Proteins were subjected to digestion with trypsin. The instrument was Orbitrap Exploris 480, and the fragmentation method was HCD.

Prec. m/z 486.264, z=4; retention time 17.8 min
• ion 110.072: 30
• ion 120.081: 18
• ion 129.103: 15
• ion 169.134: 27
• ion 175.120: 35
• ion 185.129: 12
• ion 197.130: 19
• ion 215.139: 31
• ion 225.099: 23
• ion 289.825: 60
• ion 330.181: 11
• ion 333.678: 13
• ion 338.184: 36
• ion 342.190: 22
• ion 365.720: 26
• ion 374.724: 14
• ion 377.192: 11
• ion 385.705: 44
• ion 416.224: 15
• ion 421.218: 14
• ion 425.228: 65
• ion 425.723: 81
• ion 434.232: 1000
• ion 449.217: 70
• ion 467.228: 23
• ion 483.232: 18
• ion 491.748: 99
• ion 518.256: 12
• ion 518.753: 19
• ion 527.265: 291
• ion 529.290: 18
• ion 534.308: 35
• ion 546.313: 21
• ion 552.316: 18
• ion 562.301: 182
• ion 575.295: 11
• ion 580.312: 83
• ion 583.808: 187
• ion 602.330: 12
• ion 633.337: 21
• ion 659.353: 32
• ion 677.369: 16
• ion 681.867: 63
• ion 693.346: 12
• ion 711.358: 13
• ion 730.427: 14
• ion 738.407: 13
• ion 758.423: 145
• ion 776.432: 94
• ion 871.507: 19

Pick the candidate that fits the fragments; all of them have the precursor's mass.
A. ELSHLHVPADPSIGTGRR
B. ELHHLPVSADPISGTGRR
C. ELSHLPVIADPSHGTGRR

Choose C, ELSHLPVIADPSHGTGRR. Matches (b and y ions) = 6 for A, 3 for B and 16 for C.

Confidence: 99%
Interpreted peaks: 175.120 = y1+, 546.313 = y5+, 342.190 = y6++, 385.705 = y7++, 434.232 = y8++, 289.825 = y8+++, 491.748 = y9++, 527.265 = y10++, 583.808 = y11++, 633.337 = y12++, 681.867 = y13++, 738.407 = y14++, 467.228 = b4+, 580.312 = b5+, 677.369 = b6+, 776.432 = b7+, 529.290 = y5-NH3+, 333.678 = y6-NH3++, 377.192 = y7-NH3++, 425.228 = y8-H2O++, 425.723 = y8-NH3++, 483.232 = y9-NH3++, 518.256 = y10-H2O++, 518.753 = y10-NH3++, 575.295 = y11-NH3++, 449.217 = b4-H2O+, 562.301 = b5-H2O+, 659.353 = b6-H2O+, 330.181 = b6-H2O++, 758.423 = b7-H2O+, 871.507 = b8-H2O+, 215.139 = a2+, 552.316 = a5+, 169.134 = PV-CO internal, 185.129 = IA internal, 197.130 = PV internal, 225.099 = SH internal, 338.184 = LSH internal, 110.072 = H immonium